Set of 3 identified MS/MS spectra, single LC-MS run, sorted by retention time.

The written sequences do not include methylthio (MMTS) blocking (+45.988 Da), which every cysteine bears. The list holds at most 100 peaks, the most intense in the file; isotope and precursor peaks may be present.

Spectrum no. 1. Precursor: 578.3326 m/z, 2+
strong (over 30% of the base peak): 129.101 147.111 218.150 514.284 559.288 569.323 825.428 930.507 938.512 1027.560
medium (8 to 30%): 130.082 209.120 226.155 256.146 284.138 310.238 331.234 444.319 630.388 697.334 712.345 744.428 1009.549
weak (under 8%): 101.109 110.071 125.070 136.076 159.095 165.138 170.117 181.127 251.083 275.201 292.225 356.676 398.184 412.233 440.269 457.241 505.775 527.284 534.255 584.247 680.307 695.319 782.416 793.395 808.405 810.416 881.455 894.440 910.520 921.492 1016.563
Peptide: KPWNGELLAK [90%]
Mods: none
Chemical formula: C54H86N14O14
From protein: Carboxylic ester hydrolase (ACE-1, F6LW93)
Species: Heligmosomoides polygyrus
Neutral mass: 1154.651 Da
Fragment matches: 101.11 -> a1; 129.10 -> y1-H2O; 147.11 -> y1; 159.10 -> imm. W; 218.15 -> y2; 226.16 -> b2; 256.15 -> int. PW-CO; 284.14 -> int. PW; 331.23 -> y3; 356.68 -> b6++; 398.18 -> int. PWN; 412.23 -> b3; 444.32 -> y4; 457.24 -> y8-NH3++; 505.78 -> y9-NH3++; 514.28 -> y9++; 569.32 -> p-H2O++; 584.25 -> int. PWNGE; 630.39 -> y6; 695.32 -> b6-NH3; 697.33 -> int. PWNGEL; 712.35 -> b6; 744.43 -> y7; 808.41 -> b7-NH3; 825.43 -> b7; 910.52 -> a8; 921.49 -> b8-NH3; 930.51 -> y8; 938.51 -> b8; 1009.55 -> b9; 1027.56 -> y9

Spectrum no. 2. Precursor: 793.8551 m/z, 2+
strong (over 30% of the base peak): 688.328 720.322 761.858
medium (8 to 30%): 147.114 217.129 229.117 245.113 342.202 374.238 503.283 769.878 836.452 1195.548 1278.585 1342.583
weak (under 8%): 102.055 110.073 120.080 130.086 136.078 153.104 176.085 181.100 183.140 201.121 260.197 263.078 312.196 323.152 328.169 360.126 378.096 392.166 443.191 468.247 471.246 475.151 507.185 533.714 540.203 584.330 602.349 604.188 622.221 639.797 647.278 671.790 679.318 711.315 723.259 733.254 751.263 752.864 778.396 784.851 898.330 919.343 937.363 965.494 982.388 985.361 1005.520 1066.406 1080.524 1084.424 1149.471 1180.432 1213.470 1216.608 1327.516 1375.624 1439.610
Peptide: FPM(ox)DDEFSVENLK [99%]
Mods: oxidation on M3
Chemical formula: C70H103N15O25S
From protein: protein disulfide-isomerase (HPBE_LOCUS18372, A0A183G8Y5)
Species: Heligmosomoides polygyrus
Neutral mass: 1585.696 Da
Fragment matches: 102.06 -> imm. E; 120.08 -> imm. F; 130.09 -> y1-NH3; 147.11 -> y1; 229.12 -> int. VE; 260.20 -> y2; 328.17 -> b3-CH4SO; 374.24 -> y3; 378.10 -> int. M(ox)DD; 392.17 -> b3; 443.19 -> b4-CH4SO; 475.15 -> int. PM(ox)DD; 503.28 -> y4; 507.19 -> b4; 602.35 -> y5; 604.19 -> int. PM(ox)DDE; 622.22 -> b5; 639.80 -> y11-CH4SO++; 671.79 -> y11++; 711.32 -> y12-H2O++; 720.32 -> y12++; 733.25 -> b6-H2O; 751.26 -> b6; 761.86 -> p-CH4SO++; 784.85 -> p-H2O++; 836.45 -> y7; 898.33 -> b7; 965.49 -> y8; 985.36 -> b8; 1066.41 -> b9-H2O; 1080.52 -> y9; 1084.42 -> b9; 1149.47 -> b10-CH4SO; 1195.55 -> y10; 1213.47 -> b10; 1278.59 -> y11-CH4SO; 1327.52 -> b11; 1342.58 -> y11

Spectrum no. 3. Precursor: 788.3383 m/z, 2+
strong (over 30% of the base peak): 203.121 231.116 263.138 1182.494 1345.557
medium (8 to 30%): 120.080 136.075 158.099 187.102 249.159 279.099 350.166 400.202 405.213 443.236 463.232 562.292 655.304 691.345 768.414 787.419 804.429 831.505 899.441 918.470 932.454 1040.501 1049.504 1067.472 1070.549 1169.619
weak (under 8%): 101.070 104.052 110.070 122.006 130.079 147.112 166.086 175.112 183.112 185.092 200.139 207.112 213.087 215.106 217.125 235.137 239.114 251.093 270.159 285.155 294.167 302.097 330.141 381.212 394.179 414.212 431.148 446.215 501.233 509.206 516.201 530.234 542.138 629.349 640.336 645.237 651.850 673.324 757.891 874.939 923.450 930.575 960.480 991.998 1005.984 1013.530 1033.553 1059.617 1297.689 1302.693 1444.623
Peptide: MVYDCNIEVNAMK [99%]
Mods: only the fixed ones
Chemical formula: C65H106N16O21S4
From protein: Venom allergen/ancylostoma secreted protein-like 3 isoform 1 (G4XWX0)
Species: Heligmosomoides polygyrus
Neutral mass: 1574.662 Da
Fragment matches: 104.05 -> imm. M; 136.08 -> imm. Y; 147.11 -> y1; 203.12 -> a2; 231.12 -> b2; 263.14 -> int. VY; 279.10 -> int. YD; 285.16 -> int. VNA; 394.18 -> b3; 463.23 -> y4; 509.21 -> b4; 542.14 -> int. YDCN; 691.35 -> y6; 804.43 -> y7; 918.47 -> y8; 1067.47 -> y9; 1182.49 -> y10; 1345.56 -> y11; 1444.62 -> y12

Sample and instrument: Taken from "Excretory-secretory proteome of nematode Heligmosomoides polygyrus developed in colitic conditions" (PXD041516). Species: Heligmosomoides polygyrus bakeri. L4 larvae collected 6 days post infection, cultured in vitro by sex; excretory-secretory proteins trypsin digested; LC-MS/MS on LTQ Orbitrap Elite (HCD); Mascot search against NCBInr Nematoda. Digested with trypsin. Analysis was carried out on LTQ Orbitrap Elite.